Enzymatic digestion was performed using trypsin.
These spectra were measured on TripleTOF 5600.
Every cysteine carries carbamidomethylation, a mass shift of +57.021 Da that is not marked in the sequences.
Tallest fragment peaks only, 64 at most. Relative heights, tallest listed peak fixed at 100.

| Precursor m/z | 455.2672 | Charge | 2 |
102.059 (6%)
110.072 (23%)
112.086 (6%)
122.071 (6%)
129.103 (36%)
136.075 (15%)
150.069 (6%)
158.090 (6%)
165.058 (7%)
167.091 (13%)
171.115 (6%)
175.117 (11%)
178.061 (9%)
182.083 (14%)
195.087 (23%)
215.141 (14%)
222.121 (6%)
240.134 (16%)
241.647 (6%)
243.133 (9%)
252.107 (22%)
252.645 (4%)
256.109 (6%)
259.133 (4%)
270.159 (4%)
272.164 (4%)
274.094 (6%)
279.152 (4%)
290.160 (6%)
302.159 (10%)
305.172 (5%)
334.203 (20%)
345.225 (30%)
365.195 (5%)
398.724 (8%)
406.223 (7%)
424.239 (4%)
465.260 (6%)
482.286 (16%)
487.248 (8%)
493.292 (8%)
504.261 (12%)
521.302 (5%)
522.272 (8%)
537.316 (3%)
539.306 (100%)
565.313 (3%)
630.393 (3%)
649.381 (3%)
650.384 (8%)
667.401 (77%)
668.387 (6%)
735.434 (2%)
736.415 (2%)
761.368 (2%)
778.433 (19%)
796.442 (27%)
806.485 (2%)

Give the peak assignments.
y1 = 175.117, y4 = 539.306, y4++ = 270.159, y5 = 667.401, y5++ = 334.203, y6 = 796.442, y6++ = 398.724, b2 = 243.133, y1-NH3 = 158.090, y4-NH3 = 522.272, y6-H2O = 778.433, a2 = 215.141, internal HVQ = 365.195, internal KHVQ = 493.292, imm H = 110.072, imm R-NH3 = 112.086

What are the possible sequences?
LEKHVQR
Estimated probability: 0.85